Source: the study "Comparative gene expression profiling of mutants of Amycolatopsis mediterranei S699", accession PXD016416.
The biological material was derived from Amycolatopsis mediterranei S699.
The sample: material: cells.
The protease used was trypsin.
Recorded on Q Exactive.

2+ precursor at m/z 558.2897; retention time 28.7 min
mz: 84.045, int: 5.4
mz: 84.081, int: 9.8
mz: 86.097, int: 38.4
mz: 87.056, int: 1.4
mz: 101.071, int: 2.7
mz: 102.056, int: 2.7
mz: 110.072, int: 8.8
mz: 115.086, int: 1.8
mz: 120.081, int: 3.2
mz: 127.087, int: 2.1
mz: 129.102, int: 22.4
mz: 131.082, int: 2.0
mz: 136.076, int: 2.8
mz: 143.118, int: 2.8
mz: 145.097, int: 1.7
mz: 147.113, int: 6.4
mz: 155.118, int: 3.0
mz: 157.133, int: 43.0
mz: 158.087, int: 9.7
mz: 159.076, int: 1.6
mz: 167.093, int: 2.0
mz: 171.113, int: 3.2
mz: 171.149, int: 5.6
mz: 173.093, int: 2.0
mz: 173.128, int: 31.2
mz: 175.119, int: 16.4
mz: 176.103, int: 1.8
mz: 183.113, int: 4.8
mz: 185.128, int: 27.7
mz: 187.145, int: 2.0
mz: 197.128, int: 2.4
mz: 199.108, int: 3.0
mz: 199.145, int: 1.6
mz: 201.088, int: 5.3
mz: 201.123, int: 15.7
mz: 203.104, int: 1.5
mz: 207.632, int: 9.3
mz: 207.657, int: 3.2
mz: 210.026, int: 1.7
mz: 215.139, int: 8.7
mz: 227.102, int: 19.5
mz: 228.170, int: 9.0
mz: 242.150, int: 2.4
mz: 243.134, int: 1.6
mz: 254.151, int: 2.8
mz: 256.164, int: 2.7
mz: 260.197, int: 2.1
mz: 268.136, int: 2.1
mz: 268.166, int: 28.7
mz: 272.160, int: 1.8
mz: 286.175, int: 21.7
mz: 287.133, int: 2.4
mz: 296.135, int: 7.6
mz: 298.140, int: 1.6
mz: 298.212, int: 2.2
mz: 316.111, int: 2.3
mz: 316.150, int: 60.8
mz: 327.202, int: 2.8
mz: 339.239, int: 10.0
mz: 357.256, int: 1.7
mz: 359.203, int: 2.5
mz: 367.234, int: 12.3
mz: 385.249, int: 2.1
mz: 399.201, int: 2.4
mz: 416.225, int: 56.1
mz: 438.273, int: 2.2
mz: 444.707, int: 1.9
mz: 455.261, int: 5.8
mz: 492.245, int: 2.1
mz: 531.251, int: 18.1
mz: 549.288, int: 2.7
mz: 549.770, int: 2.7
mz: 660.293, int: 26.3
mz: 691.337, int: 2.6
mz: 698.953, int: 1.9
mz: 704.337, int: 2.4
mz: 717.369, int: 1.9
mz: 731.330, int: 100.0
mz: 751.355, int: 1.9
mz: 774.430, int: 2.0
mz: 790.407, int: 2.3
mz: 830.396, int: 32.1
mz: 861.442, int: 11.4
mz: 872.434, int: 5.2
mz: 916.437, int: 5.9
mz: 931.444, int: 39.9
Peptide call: ALTVAEDGPSR - 0.99
Calculated monoisotopic mass: 1114.5619 Da | Intensity explained: 66% | From protein: NADPH:quinone reductase and related Zn-dependent oxidoreductase (RAM_22715, A0A9R0NYL4) | Organism: Amycolatopsis mediterranei | Observed mass: 1114.565 Da | Residues the ladder does not order: A1-L2, P9-S10
Ion assignments:
731.330: y7
416.225: y4
157.133: a2
931.444: y9
86.097: Imm-L/I
830.396: y8
173.128: int(TV-CO)
268.166: b3-H2O
185.128: b2
660.293: y6
286.175: b3
531.251: y5
175.119: y1
201.123: int(TV)
367.234: b4-H2O
215.139: int(LT)
84.045: Imm-E-H2O
201.088: int(AE)
183.113: int(TV-H2O)
171.113: int(VA)
254.151: int(TVA-H2O)
143.118: int(VA-CO)
549.288: prec-H2O 2+
102.056: Imm-E
549.770: prec-NH3 2+
359.203: y3
197.128: int(LT-H2O)
399.201: y4-NH3
316.111: int(AED)
438.273: b5-H2O
187.145: int(LT-CO)
173.093: int(AE-CO)
272.160: int(TVA)